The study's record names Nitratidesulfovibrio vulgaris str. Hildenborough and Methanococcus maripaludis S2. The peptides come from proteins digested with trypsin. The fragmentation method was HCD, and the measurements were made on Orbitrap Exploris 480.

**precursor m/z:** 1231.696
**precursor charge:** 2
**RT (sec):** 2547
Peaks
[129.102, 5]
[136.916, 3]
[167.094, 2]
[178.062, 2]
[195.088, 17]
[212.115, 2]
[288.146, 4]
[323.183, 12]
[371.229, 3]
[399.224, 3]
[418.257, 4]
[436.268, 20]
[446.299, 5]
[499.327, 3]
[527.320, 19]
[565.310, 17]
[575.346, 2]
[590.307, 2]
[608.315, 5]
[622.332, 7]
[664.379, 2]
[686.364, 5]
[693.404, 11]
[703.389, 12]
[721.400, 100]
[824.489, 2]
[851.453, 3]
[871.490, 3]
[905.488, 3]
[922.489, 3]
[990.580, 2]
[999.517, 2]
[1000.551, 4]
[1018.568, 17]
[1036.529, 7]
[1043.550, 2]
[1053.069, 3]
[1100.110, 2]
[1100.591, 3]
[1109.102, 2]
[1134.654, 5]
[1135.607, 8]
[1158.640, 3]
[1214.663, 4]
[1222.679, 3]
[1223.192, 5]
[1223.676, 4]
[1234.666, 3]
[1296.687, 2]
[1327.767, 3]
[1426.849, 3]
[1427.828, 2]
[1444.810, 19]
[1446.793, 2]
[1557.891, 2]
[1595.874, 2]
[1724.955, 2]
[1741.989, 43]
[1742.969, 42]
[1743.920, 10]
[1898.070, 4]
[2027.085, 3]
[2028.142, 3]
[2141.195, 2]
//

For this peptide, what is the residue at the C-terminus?
Lysine [K].

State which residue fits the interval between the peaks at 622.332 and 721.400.
Observed 99.068, residue mass 99.068, matched to valine (V).

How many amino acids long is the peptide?
Its length is 23 residues.

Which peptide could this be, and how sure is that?
- GHKIEGVPSLPLVVNAEFESLVK (prob. 0.99)

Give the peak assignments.
y1-H2O (129.102), a2 (167.094), b2 (195.088), b3 (323.183), KIE internal (371.229), IEGV internal (399.224), b4-H2O (418.257), b4 (436.268), y4 (446.299), b5 (565.310), y5 (575.346), b6 (622.332), a7 (693.404), b7-H2O (703.389), b7 (721.400), y7 (851.453), y16^2 (871.490), b9 (905.488), y8 (922.489), a10 (990.580), b10-H2O (1000.551), b10 (1018.568), y9 (1036.529), b20-H2O^2 (1043.550), b21-H2O^2 (1100.110), b21-NH3^2 (1100.591), b21^2 (1109.102), y21^2 (1134.654), y10 (1135.607), b22^2 (1158.640), precursor-H2O^2 (1222.679), precursor-NH3^2 (1223.192), y11 (1234.666), b13 (1327.767), b14 (1426.849), y13 (1444.810), y14 (1557.891), y16-NH3 (1724.955), y16 (1741.989), y18 (1898.070), y19 (2027.085)